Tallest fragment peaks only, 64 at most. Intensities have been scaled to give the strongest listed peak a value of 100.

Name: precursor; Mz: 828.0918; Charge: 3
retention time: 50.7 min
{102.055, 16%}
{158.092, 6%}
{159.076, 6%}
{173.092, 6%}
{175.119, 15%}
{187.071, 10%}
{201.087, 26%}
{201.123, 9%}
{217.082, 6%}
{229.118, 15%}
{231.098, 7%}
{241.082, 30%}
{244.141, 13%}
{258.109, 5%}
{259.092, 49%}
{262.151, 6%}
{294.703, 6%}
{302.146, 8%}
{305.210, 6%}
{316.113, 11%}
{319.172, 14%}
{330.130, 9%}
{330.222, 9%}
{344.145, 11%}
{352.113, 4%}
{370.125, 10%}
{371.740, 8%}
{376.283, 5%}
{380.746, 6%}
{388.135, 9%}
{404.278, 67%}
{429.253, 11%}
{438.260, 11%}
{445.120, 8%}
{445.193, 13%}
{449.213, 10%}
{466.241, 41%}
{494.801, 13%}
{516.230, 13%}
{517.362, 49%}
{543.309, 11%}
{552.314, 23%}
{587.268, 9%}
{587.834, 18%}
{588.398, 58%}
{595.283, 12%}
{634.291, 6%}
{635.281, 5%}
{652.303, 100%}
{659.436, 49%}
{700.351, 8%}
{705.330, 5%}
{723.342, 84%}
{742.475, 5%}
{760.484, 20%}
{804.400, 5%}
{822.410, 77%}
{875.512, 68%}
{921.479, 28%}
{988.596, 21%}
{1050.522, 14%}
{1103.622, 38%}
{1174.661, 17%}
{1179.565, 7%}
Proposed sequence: [iTRAQ8plex]-VLAATDLDAEEEVVAGEFGSR (99%)
Modifications: an iTRAQ 8-plex tag on the N-terminus | Elemental formula: C100[13C]7H172N27[15N]O39 | Calculated monoisotopic mass: 2481.2542 Da | Bonds covered: 20 of 20 | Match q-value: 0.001 | Protein match: General transcription and DNA repair factor IIH helicase/translocase subunit XPB (Ercc3, Q4G005) | Residues: 716-736 | Order not fixed by the main ion series: none
Ion assignments: 102.055 imm(E); 158.092 y1-NH3+; 159.076 DA-CO internal; 173.092 AT internal; 175.119 y1+; 187.071 DA internal; 201.087 AE internal; 201.123 DL-CO internal; 217.082 TD internal; 229.118 DL internal; 231.098 EE-CO internal; 241.082 EE-H2O internal; 244.141 y2-H2O+; 258.109 AGE internal; 259.092 EE internal; 262.151 y2+; 302.146 y3-NH3+; 305.210 tag ion; 316.113 DAE internal; 319.172 y3+; 330.130 AEE internal; 344.145 DLD internal; 370.125 EEE-H2O internal; 376.283 a1+; 388.135 EEE internal; 404.278 b1+; 445.193 TDLD internal; 449.213 y4-NH3+; 466.241 y4+; 517.362 b2+; 588.398 b3+; 595.283 y5+; 634.291 y6-H2O+; 635.281 y6-NH3+; 652.303 y6+; 659.436 b4+; 705.330 y7-H2O+; 723.342 y7+; 742.475 b5-H2O+; 760.484 b5+; 822.410 y8+; 875.512 b6+; 921.479 y9+; 988.596 b7+; 1050.522 y10+; 1103.622 b8+; 1174.661 b9+; 1179.565 y11+

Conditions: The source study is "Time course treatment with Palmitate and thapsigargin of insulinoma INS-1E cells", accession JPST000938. The origin of the sample is Rattus rattus. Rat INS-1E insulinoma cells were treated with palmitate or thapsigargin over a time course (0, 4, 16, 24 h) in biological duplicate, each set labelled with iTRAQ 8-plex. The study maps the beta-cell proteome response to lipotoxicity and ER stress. Sample conditions: material: INS-1E insulinoma cells; strain: INS-1E. The enzyme used for digestion was trypsin. Which instrument and fragmentation? LTQ Orbitrap Velos and HCD.